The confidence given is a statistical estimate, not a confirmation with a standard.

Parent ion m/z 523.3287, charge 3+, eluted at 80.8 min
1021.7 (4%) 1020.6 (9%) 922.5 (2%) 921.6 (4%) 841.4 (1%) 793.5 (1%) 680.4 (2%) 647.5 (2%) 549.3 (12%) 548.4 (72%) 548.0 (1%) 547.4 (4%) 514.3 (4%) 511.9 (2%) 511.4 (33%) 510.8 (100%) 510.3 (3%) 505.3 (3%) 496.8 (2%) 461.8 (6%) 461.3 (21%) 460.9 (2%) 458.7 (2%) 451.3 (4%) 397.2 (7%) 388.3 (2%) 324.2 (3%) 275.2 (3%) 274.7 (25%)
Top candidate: (tmtpro)-EVFLQVPK(tmtpro), 99%
Chemical formula: C62[13C]14H124N12[15N]4O18
Calculated monoisotopic mass: 1566.9631 Da
Share of listed intensity explained: 81%
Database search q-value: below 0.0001
Measured neutral mass: 1566.964 Da
Residues whose order the peaks leave open: E1-F3
Labelled peaks: 274.7 = y2^2 | 324.2 = y3^2 | 397.2 = b4^2 | 451.3 = y1 | 461.3 = b5^2 | 505.3 = a2 | 510.8 = b6^2 | 548.4 = y2 | 549.3 = y2+i | 647.5 = y3 | 680.4 = b3 | 793.5 = b4 | 921.6 = b5 | 922.5 = b5+i | 1020.6 = b6 | 1021.7 = b6+i

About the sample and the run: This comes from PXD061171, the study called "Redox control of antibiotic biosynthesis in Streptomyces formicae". The sample was sourced from Streptomyces formicae. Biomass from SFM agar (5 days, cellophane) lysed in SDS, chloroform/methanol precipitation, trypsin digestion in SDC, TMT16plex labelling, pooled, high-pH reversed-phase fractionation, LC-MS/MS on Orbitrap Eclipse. Conditions of this sample: material: whole-cell biomass; medium: SFM agar; time: 5 days growth. Digested with trypsin. The instrument was Orbitrap Eclipse, and the fragmentation method was CID. Fragment m/z values are accurate only to about 0.5.